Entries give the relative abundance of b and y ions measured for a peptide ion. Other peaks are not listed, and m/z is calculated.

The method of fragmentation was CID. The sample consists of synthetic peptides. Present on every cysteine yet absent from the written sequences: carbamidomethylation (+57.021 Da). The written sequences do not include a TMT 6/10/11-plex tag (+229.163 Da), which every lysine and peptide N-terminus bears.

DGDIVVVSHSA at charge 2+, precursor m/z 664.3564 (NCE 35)
314.146(105) [y3]
345.197(210) [b1]
401.178(137) [y4]
402.219(42) [b2]
492.261(252) [y10^2+]
500.246(147) [y5]
517.246(284) [b3]
576.317(379) [b9^2+]
599.315(326) [y6]
619.833(999) [b10^2+]
698.383(42) [y7]
729.398(358) [b5]
811.467(95) [y8]
828.466(558) [b6]
926.494(42) [y9]
927.535(620) [b7]
983.516(210) [y10]
1014.567(452) [b8]
1151.626(11) [b9]

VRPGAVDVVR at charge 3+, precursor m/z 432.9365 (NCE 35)
175.119(120) [y1]
243.174(60) [b2^2+]
274.187(20) [y2]
320.211(10) [b4^2+]
329.239(10) [b1]
355.729(10) [b5^2+]
373.256(300) [y3]
405.263(20) [b6^2+]
406.735(40) [y8^2+]
462.777(999) [b7^2+]
485.340(20) [b2]
488.283(130) [y4]
512.311(240) [b8^2+]
561.845(350) [b9^2+]
587.351(70) [y5]
658.388(20) [y6]
715.410(20) [y7]
812.462(30) [y8]
1023.615(20) [b8]

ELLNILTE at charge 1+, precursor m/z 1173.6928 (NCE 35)
359.213(60) [b1]
472.297(120) [b2]
585.381(220) [b3]
699.424(649) [b4]
812.508(999) [b5]
815.487(10) [y7]
925.592(949) [b6]
1026.640(519) [b7]

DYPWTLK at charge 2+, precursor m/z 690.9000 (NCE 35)
345.197(539) [b1]
376.276(230) [y1]
489.360(160) [y2]
508.260(509) [b2]
518.805(30) [y6^2+]
590.407(200) [y3]
605.313(60) [b3]
776.487(120) [y4]
791.393(100) [b4]
873.540(999) [y5]
892.440(110) [b5]
1005.524(110) [b6]
1036.603(330) [y6]

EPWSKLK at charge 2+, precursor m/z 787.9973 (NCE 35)
359.213(190) [b1]
376.276(80) [y1]
456.266(10) [b2]
467.328(20) [y4^2+]
489.360(50) [y2]
543.821(30) [b5^2+]
560.368(20) [y5^2+]
600.363(40) [b6^2+]
608.895(999) [y6^2+]
642.345(30) [b3]
729.377(30) [b4]
846.618(40) [y3]
933.650(60) [y4]
1086.635(40) [b5]
1119.729(20) [y5]
1199.719(60) [b6]
1216.782(440) [y6]

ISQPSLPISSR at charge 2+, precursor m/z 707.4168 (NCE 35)
262.151(20) [y2]
280.164(10) [y5^2+]
343.254(250) [b1]
349.183(30) [y3]
430.286(180) [b2]
558.345(430) [b3]
559.320(310) [y5]
655.398(30) [b4]
672.404(50) [y6]
742.430(130) [b5]
759.436(40) [y7]
855.514(410) [b6]
856.489(999) [y8]
952.567(10) [b7]
984.547(140) [y9]
1065.651(110) [b8]
1071.579(749) [y10]
1152.683(20) [b9]
1239.715(50) [b10]

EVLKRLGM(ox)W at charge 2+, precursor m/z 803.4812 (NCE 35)
359.213(190) [b1]
458.281(110) [b2]
464.815(30) [b4^2+]
522.238(110) [y4]
542.866(390) [b5^2+]
571.365(100) [b3]
574.844(20) [y7^2+]
599.408(450) [b6^2+]
624.378(380) [y8^2+]
627.919(220) [b7^2+]
678.339(519) [y5]
701.436(999) [b8^2+]
928.623(70) [b4]
1035.597(60) [y6]
1084.724(80) [b5]
1148.681(70) [y7]
1197.808(20) [b6]
1247.750(110) [y8]
1254.830(10) [b7]

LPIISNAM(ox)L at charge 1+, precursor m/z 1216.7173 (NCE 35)
343.254(50) [b1]
440.307(40) [b2]
464.217(10) [y4]
551.249(70) [y5]
553.391(370) [b3]
664.333(50) [y6]
666.475(739) [b4]
753.507(290) [b5]
867.550(509) [b6]
874.470(789) [y8]
938.587(999) [b7]
1085.623(509) [b8]